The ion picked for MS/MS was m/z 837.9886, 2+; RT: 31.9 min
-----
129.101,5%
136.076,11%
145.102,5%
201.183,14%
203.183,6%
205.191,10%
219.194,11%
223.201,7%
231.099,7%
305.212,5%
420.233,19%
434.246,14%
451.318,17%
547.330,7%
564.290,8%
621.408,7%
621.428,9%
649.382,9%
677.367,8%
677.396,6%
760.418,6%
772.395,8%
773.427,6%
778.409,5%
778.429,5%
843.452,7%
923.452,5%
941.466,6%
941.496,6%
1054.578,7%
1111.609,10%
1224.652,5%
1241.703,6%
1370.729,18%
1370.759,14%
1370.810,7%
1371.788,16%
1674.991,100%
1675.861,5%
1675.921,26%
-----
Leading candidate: [iTRAQ8plex]-DSGITYLGIK[iTRAQ8plex], probability 90%
PTMs: an iTRAQ 8-plex tag on the N-terminus and an iTRAQ 8-plex tag on K10; Elemental formula: C62[13C]14H127N17[15N]2O22; Theoretical neutral mass: 1673.9813 Da; Precursor mass error: -11.2 ppm; Explained intensity: 48%; Bonds covered: 8 of 9; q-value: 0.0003; Protein match: Dual specificity protein phosphatase (DUSP3, A0ABI7YGV1); Protein positions: 94-103; Measured neutral mass: 1673.963 Da
Matched peaks: 1674.991 = p | 420.233 = b1 | 451.318 = y1 | 136.076 = imm Y | 1111.609 = b8 | 649.382 = a4 | 621.428 = y3 | 564.290 = b3 | 677.367 = b4 | 1054.578 = b7 | 760.418 = b5-H2O | 941.496 = b6 | 305.212 = cleaved tag | 778.429 = b5

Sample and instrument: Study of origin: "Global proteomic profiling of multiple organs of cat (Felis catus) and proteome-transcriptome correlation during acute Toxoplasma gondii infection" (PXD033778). The material is from Felis catus. The sample: time: 7 days post-infection. Enzymatic digestion was performed using trypsin. Measured on TripleTOF 5600.